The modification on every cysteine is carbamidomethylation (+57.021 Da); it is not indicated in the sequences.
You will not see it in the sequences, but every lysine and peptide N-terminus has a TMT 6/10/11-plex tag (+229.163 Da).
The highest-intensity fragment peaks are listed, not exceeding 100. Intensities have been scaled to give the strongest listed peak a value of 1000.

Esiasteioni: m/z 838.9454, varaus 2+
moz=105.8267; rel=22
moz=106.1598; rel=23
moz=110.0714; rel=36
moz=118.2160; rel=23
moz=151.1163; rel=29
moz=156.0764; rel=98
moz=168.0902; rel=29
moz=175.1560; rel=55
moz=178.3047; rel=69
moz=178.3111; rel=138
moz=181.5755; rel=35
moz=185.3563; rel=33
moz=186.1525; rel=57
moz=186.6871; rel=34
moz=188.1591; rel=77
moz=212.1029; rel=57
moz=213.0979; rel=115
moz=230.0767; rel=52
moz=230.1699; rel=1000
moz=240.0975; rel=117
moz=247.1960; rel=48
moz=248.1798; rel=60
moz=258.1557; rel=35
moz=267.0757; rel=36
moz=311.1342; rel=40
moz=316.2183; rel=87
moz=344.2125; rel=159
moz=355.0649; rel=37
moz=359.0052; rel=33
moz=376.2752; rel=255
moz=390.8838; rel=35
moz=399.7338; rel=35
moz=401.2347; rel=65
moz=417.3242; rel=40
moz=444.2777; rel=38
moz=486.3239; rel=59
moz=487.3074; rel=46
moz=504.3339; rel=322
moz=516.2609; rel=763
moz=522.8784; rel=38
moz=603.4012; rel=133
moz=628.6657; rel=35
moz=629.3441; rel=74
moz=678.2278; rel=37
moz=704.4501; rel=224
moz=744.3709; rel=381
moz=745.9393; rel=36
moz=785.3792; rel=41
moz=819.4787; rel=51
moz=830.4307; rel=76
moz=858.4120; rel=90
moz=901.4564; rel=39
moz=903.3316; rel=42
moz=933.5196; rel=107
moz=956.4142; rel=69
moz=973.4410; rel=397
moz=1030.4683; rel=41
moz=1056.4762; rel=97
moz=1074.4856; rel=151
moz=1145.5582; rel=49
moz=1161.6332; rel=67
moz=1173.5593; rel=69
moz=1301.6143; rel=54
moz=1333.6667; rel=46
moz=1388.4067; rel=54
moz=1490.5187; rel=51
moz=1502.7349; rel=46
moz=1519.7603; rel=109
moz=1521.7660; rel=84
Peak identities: 230.08 is int(DN), 230.17 is intact tag, 316.22 is a(1), 344.21 is b(1), 376.28 is y(1), 401.23 is b(2), 486.32 is y(2)-H2O, 487.31 is y(2)-NH3, 504.33 is y(2), 516.26 is b(3), 603.40 is y(3), 629.34 is b(4), 704.45 is y(4), 744.37 is b(5), 819.48 is y(5), 830.43 is parent-NH3²⁺, 858.41 is b(6), 933.52 is y(6), 956.41 is b(7)-NH3, 973.44 is b(7), 1056.48 is b(8)-H2O, 1074.49 is b(8), 1145.56 is a(9), 1161.63 is y(8), 1173.56 is b(9), 1301.61 is b(10), 1333.67 is y(10)
Top candidate: NGDIDNDTVQK
Confidence in the match: secure
Other possibilities: none
Mods: only the fixed ones; Elemental formula: C64[13C]8H119N17[15N]2O26; Precursor mass error: -1.2 ppm; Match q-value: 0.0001; Source protein: ATP-dependent 6-phosphofructokinase, platelet type (Pfkp, Q9WUA3); Taxon: Mus musculus; Measured neutral mass: 1675.876 Da; Order not fixed by the main ion series: none

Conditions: The analysed material came from Mus musculus. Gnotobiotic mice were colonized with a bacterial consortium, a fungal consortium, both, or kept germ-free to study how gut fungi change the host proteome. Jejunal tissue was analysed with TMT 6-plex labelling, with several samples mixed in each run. Sample conditions: material: jejunal tissue. Proteolytic enzyme: trypsin. Which instrument and fragmentation? Orbitrap Fusion Lumos and HCD.